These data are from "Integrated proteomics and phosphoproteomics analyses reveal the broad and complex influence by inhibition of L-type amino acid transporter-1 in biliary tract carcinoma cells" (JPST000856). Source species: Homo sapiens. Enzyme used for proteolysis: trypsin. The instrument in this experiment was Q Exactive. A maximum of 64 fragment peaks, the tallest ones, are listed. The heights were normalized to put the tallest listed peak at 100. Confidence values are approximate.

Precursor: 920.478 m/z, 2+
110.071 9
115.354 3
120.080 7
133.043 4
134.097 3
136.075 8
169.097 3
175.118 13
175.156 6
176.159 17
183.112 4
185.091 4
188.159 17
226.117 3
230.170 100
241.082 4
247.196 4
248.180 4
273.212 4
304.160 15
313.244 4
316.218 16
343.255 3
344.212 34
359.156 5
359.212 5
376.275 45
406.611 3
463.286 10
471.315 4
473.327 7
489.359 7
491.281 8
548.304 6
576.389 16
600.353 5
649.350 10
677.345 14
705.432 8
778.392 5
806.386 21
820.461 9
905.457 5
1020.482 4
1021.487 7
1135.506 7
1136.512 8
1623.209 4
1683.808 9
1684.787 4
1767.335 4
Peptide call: [TMT6plex]-NFGEEVDDESLK[TMT6plex], very likely, 90%
PTMs: a TMT 6/10/11-plex tag on the N-terminus and a TMT 6/10/11-plex tag on K12
Calculated monoisotopic mass: 1838.9304 Da
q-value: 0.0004
Source protein: Polyadenylate-binding protein 4 (PABPC4, Q13310)
Residues: 197-208
Species: Homo sapiens
Stretches of unproven order: none
Interpreted peaks: 120.080 immonium F | 230.170 intact tag | 316.218 a1 | 344.212 b1 | 376.275 y1 | 463.286 a2 | 489.359 y2 | 491.281 b2 | 548.304 b3 | 576.389 y3 | 649.350 a4 | 677.345 b4 | 705.432 y4 | 778.392 a5 | 806.386 b5 | 820.461 y5 | 905.457 b6 | 1020.482 b7 | 1135.506 b8 | 1136.512 b8 isotope